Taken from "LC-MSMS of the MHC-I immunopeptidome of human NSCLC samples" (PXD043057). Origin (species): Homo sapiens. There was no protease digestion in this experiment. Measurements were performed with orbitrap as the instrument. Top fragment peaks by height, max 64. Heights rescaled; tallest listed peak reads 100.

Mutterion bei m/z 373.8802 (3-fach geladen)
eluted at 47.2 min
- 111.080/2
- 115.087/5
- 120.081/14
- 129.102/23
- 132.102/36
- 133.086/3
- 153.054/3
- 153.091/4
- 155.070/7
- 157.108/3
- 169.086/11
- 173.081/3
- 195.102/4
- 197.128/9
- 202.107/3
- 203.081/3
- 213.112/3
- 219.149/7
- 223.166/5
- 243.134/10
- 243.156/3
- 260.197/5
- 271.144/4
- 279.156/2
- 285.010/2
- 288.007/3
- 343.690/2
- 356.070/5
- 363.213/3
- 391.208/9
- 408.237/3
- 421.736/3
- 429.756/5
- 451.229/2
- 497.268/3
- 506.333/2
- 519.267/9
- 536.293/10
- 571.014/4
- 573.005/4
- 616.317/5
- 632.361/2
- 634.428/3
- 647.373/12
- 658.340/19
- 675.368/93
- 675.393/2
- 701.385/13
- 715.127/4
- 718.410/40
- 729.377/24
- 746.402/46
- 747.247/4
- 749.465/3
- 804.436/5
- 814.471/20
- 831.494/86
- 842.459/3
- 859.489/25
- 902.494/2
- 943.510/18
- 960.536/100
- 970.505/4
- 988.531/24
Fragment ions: Imm-F at 120.081 | y1 at 132.102 | y2-18 at 243.134 | a3 at 363.213 | b3 at 391.208 | b7-17^2 at 421.736 | b4 at 519.267 | a5 at 647.373 | b5-17 at 658.340 | b5 at 675.368 | a6 at 718.410 | b6-17 at 729.377 | b6 at 746.402 | a7 at 831.494 | b7-17 at 842.459 | b7 at 859.489 | a8 at 960.536 | b8 at 988.531
Interpretation: RSFQRALEL
Probability correct: 0.99
Modifications: none
Formula: C49H82N16O14
Calculated monoisotopic mass: 1118.6196 Da
Matched intensity: 69%
Bonds covered: 6 of 8
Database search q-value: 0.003
Source protein: DnaJ homolog subfamily C member 7 (DNAJC7, Q99615)
Species: Homo sapiens
Precursor neutral mass: 1118.619 Da
Residues the ladder does not order: R1-F3